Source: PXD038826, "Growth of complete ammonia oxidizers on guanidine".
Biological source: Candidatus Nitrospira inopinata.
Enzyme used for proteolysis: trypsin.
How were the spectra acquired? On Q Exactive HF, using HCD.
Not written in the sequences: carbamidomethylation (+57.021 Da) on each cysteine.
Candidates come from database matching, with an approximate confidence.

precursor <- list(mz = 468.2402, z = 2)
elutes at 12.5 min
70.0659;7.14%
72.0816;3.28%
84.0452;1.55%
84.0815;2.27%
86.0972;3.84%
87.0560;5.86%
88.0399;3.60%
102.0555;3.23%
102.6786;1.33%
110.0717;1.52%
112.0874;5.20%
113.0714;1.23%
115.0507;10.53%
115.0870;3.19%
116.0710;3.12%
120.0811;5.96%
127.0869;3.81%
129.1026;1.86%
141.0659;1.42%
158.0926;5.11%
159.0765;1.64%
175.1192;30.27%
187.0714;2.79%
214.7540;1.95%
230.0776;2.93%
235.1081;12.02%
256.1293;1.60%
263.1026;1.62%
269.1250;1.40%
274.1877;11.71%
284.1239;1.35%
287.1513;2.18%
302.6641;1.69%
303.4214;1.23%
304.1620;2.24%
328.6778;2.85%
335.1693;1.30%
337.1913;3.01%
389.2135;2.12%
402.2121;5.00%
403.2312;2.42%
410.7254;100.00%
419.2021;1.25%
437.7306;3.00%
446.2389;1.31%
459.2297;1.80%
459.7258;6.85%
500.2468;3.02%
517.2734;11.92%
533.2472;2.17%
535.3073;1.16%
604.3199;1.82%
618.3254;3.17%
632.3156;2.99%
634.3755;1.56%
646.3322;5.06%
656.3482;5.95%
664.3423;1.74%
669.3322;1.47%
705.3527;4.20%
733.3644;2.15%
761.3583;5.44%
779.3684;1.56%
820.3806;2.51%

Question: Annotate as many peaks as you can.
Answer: 175.1192 (y1 +R), 304.1620 (y2 +E), 403.2312 (y3 +V), 517.2734 (y4 +N), 337.1913 (y5^2 +R), 410.7254 (y6^2 +F), 263.1026 (b2 +DF), 419.2021 (b3 +R), 533.2472 (b4 +N), 632.3156 (b5 +V), 761.3583 (b6 +E), 158.0926 (y1-NH3), 500.2468 (y4-NH3), 656.3482 (y5-NH3), 328.6778 (y5-NH3^2), 402.2121 (y6-NH3^2), 88.0399 (a1), 235.1081 (a2), 604.3199 (a5), 733.3644 (a6), 459.2297 (p-H2O^2), 459.7258 (p-NH3^2), 72.0816 (imm V), 84.0452 (imm E-H2O), 87.0560 (imm N), 102.0555 (imm E), 112.0874 (imm R-NH3), 120.0811 (imm F)

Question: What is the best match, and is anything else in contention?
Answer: DFRNVER
Match confidence: confident

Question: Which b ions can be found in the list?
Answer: b2, b3, b4, b5 and b6.

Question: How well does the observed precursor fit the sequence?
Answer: With a calculated m/z of 468.2383, the error comes to +4.0 ppm.